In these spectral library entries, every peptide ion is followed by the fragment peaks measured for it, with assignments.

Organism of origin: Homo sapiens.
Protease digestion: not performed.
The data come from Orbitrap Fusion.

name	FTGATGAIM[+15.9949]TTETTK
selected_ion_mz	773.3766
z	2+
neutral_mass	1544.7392
m/z | abundance % | label
:--- | :--- | :---
100.125 | 2 | 
110.071 | 2 | 
115.087 | 3 | 
120.081 | 25 | immonium F
122.232 | 2 | 
122.585 | 3 | 
125.276 | 3 | 
129.102 | 5 | y1-H2O
131.160 | 3 | 
139.447 | 3 | 
146.431 | 3 | 
173.473 | 41 | 
176.107 | 13 | 
185.353 | 3 | 
208.309 | 4 | 
210.209 | 3 | 
221.129 | 30 | a2
229.155 | 25 | 
230.114 | 8 | internal-TGA
249.123 | 22 | b2
288.134 | 32 | b3-H2O
306.146 | 8 | b3
313.150 | 5 | 
349.209 | 7 | y3
369.447 | 5 | 
401.212 | 5 | 
461.217 | 10 | y4-NH3
567.562 | 6 | 
579.297 | 10 | y5
642.276 | 6 | 
680.348 | 18 | y6
763.383 | 30 | y7-CH4SO
808.671 | 6 | 
827.386 | 47 | y7
876.466 | 31 | y8-CH4SO
940.465 | 46 | y8
947.504 | 12 | y9-CH4SO
1004.524 | 49 | y10-CH4SO
1011.499 | 31 | y9
1053.021 | 8 | 
1068.526 | 100 | y10
1075.593 | 7 | 
1077.619 | 8 | 
1105.571 | 28 | y11-CH4SO
1169.570 | 64 | y11
1233.635 | 26 | y13-CH4SO
1297.634 | 41 | y13
1298.621 | 13 | 
Confidence: 99%

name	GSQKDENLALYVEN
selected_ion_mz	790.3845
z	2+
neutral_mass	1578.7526
m/z | abundance % | label
:--- | :--- | :---
103.750 | 2 | 
104.256 | 2 | 
106.128 | 2 | 
110.775 | 2 | 
119.446 | 2 | 
119.529 | 2 | 
122.274 | 3 | 
125.087 | 2 | 
126.211 | 2 | 
127.160 | 2 | 
133.060 | 8 | y1
133.982 | 2 | 
134.039 | 3 | 
136.076 | 28 | immonium Y
136.125 | 3 | 
145.062 | 3 | b2
154.231 | 3 | 
155.260 | 3 | 
173.473 | 28 | 
175.751 | 3 | 
187.646 | 3 | 
201.124 | 3 | internal-VE-CO
202.422 | 3 | 
206.804 | 3 | 
208.516 | 2 | 
226.082 | 5 | 
227.066 | 8 | 
229.118 | 13 | internal-VE
235.144 | 17 | internal-YV-CO
237.508 | 3 | 
244.092 | 31 | y2-H2O
262.103 | 16 | y2
263.138 | 6 | internal-YV
348.191 | 4 | internal-ALY
361.171 | 5 | y3
375.924 | 4 | 
436.710 | 7 | b8^2+
472.227 | 15 | b9^2+
520.261 | 7 | b10-NH3^2+
589.617 | 5 | 
759.327 | 5 | b7
872.404 | 12 | b8
943.446 | 55 | b9
1027.856 | 6 | 
1039.510 | 8 | b10-NH3
1051.029 | 7 | 
1056.530 | 100 | b10
1183.721 | 7 | 
1219.591 | 33 | b11
Confidence: 99%

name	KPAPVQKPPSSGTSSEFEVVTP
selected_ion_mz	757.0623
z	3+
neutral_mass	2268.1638
m/z | abundance % | label
:--- | :--- | :---
102.055 | 2 | immonium E
116.070 | 12 | y1
120.081 | 3 | immonium F
129.102 | 1 | 
173.475 | 1 | 
201.123 | 2 | internal-VT
217.118 | 9 | y2
277.118 | 2 | internal-EF
279.181 | 1 | b3-H2O
297.191 | 1 | b3
325.186 | 1 | internal-PVQ
621.372 | 2 | b6
718.707 | 1 | 
719.041 | 3 | 
725.387 | 1 | b15^2+
749.466 | 4 | b7
781.406 | 1 | 
863.944 | 2 | 
1018.526 | 1 | b20-NH3^2+
1106.462 | 2 | 
1362.739 | 2 | b14
1431.757 | 2 | b15-H2O
1560.801 | 5 | b16-H2O
1578.811 | 39 | b16
1689.845 | 1 | 
1697.871 | 2 | 
1707.870 | 6 | b17-H2O
1725.877 | 29 | b17
1826.922 | 6 | a18
1836.908 | 14 | b18-H2O
1854.922 | 100 | b18
1908.979 | 2 | 
1925.996 | 9 | a19
1935.976 | 11 | b19-H2O
1953.988 | 53 | b19
2053.055 | 17 | b20
2136.093 | 1 | b21-H2O
2154.109 | 6 | b21
Confidence: 99%

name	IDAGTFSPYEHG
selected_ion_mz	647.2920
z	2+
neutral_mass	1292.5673
m/z | abundance % | label
:--- | :--- | :---
108.654 | 4 | 
110.071 | 6 | immonium H
120.080 | 6 | immonium F
129.102 | 6 | 
129.984 | 5 | 
130.007 | 5 | 
134.259 | 5 | 
172.732 | 5 | 
173.472 | 87 | 
184.692 | 5 | 
187.071 | 8 | internal-DA
187.107 | 10 | 
189.935 | 5 | 
201.124 | 11 | a2
213.098 | 30 | y2
229.118 | 50 | b2
235.381 | 7 | 
273.379 | 6 | 
289.289 | 6 | 
300.156 | 10 | b3
518.208 | 11 | 
602.257 | 100 | y5
604.452 | 10 | 
689.290 | 80 | y6
836.351 | 18 | y7
937.401 | 40 | y8
994.427 | 42 | y9
1065.460 | 48 | y10
1180.489 | 25 | y11
Confidence: 99%

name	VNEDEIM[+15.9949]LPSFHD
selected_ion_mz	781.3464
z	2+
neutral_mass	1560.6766
m/z | abundance % | label
:--- | :--- | :---
100.812 | 3 | 
102.428 | 4 | 
103.154 | 3 | 
116.037 | 6 | 
120.080 | 5 | immonium F
125.917 | 5 | 
129.101 | 6 | 
135.802 | 5 | 
136.060 | 5 | 
147.065 | 6 | 
147.698 | 5 | 
150.616 | 5 | 
158.092 | 7 | 
173.092 | 25 | 
173.471 | 55 | 
175.836 | 6 | 
204.292 | 9 | 
213.465 | 7 | 
214.118 | 10 | b2
271.103 | 18 | y2
288.134 | 10 | 
340.019 | 9 | 
492.848 | 10 | 
566.519 | 9 | 
598.367 | 42 | 
602.256 | 100 | y5
708.420 | 14 | 
715.031 | 11 | 
715.342 | 22 | y6
798.375 | 14 | y7-CH4SO
862.375 | 14 | y7
975.461 | 15 | y8
995.055 | 15 | 
1129.580 | 14 | 
1219.526 | 23 | y10
1332.986 | 15 | 
Confidence: 99%